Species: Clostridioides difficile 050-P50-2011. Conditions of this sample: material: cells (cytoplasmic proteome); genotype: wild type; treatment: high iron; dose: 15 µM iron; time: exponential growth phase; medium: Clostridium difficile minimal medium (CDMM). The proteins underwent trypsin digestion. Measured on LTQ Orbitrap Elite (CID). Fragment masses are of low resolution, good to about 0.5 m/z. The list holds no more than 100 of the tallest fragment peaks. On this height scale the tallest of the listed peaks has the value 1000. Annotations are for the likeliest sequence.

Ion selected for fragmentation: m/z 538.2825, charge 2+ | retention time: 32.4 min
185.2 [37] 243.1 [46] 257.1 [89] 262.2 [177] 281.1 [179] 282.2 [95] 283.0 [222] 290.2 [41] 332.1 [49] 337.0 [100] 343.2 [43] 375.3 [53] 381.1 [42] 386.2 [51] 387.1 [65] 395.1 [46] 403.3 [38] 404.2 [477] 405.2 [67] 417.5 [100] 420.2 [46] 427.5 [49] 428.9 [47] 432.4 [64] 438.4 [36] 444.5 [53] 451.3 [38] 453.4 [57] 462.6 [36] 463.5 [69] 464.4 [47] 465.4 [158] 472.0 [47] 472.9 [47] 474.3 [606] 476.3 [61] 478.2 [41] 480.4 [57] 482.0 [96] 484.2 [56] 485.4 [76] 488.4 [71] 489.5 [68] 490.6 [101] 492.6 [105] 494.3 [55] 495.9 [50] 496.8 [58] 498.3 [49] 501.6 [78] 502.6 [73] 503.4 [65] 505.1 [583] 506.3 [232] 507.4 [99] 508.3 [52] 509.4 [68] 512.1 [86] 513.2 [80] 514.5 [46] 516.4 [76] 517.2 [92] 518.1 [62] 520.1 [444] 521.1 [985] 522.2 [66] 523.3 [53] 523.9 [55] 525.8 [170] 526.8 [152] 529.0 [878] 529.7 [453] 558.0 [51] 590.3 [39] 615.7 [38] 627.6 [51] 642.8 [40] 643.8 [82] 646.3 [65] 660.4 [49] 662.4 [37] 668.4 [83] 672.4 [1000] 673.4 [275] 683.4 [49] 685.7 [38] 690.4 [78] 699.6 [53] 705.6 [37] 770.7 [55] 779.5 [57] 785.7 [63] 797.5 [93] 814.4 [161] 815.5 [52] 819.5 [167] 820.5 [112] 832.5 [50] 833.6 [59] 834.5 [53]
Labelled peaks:
* 257.1 = b3
* 262.2 = y2
* 337.0 = y6++
* 375.3 = y3
* 386.2 = b4-H2O
* 387.1 = b4-NH3
* 404.2 = b4
* 405.2 = b4 isotope
* 474.3 = y8++
* 484.2 = b5-NH3
* 488.4 = y4
* 529.0 = prec-H2O++
* 672.4 = y6
* 673.4 = y6 isotope
* 683.4 = b7-H2O
* 797.5 = b8-NH3
* 814.4 = b8
* 815.5 = b8 isotope
* 819.5 = y7
* 820.5 = y7 isotope
Hits:
1. GAQM[Oxidation]PSLISR [very high]
Molecular formula: C44H78N14O15S
Theoretical neutral mass: 1074.5492 Da
Bonds covered: 6 of 9
Measured neutral mass: 1074.550 Da